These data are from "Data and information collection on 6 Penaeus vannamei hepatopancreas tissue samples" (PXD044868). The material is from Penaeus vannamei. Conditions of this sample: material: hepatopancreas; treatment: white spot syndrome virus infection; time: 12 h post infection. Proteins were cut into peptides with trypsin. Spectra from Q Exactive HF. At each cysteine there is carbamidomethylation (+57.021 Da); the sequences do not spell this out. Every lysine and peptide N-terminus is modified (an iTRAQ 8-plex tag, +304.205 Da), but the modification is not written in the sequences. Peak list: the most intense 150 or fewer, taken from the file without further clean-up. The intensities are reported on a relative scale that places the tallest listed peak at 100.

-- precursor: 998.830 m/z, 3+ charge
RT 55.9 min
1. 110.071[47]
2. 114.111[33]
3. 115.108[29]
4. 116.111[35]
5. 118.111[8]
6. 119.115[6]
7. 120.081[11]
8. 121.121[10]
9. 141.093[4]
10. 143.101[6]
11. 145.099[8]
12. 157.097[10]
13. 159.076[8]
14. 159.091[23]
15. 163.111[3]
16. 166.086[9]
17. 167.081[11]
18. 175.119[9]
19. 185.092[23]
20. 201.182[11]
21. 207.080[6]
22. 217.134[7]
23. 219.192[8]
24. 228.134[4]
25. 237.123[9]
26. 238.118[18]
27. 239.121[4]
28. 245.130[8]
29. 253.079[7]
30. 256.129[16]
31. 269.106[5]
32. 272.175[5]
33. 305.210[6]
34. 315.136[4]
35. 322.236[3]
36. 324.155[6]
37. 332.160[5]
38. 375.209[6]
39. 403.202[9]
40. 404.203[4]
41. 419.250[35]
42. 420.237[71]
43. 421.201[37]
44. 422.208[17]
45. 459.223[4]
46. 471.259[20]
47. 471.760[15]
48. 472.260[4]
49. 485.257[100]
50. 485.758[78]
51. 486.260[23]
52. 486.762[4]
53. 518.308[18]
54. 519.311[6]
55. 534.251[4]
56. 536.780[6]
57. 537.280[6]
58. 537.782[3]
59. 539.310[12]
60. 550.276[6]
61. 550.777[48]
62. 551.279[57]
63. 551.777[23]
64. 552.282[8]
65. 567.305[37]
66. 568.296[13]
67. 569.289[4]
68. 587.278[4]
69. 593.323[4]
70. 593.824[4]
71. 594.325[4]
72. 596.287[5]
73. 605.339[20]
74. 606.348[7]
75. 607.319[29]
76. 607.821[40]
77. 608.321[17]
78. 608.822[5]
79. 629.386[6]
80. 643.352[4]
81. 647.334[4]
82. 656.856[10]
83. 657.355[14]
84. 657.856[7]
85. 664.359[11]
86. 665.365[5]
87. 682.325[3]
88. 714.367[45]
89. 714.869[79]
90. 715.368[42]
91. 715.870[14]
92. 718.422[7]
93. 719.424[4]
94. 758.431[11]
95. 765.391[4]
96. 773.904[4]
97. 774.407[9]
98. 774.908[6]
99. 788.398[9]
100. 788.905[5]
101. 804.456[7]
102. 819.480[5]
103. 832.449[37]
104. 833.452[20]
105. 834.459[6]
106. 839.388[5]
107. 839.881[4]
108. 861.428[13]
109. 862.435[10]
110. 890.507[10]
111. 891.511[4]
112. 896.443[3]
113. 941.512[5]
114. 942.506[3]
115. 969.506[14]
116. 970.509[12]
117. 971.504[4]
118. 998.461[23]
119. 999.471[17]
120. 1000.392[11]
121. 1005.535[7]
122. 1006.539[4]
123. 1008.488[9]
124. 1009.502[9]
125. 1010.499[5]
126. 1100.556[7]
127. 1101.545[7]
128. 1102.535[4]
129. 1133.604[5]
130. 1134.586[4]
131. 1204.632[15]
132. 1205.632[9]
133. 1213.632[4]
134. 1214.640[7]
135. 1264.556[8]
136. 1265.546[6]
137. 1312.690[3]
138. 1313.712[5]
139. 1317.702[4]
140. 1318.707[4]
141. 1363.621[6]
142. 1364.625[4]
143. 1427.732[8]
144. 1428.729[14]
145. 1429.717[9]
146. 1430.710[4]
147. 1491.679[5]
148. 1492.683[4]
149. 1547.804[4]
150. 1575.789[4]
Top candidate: NPLECDCAVQWIAQDATLSPFVR
Confidence: 99%
Mods: only the fixed ones; Chemical formula: C124[13C]7H204N35[15N]O40S2; Theoretical neutral mass: 2993.4682 Da; Matched intensity: 21%; Cleavages seen: 16 of 22; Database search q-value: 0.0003; Organism: Penaeus vannamei; Order not shown by the fragments: P2-L3, C5-A8, P20-V22
Peak identities: 175.119 = y1; 518.308 = y4; 605.339 = y5; 718.422 = y6; 819.480 = y7; 890.507 = y8; 1005.535 = y9; 1133.604 = y10; 567.305 = y10++; 1204.632 = y11; 1317.702 = y12; 419.250 = b1; 629.386 = b3; 758.431 = b4; 1264.556 = b8; 1363.621 = b9; 1491.679 = b10; 159.091 = immonium W; 305.210 = tag ion; 114.111 = reporter; 115.108 = reporter; 116.111 = reporter; 118.111 = reporter; 119.115 = reporter; 121.121 = reporter; 519.311 = y4 iso1; 606.348 = y5 iso1; 719.424 = y6 iso1; 891.511 = y8 iso1; 1006.539 = y9 iso1; 1205.632 = y11 iso1; 1318.707 = y12 iso1; 1364.625 = b9 iso1; 1492.683 = b10 iso1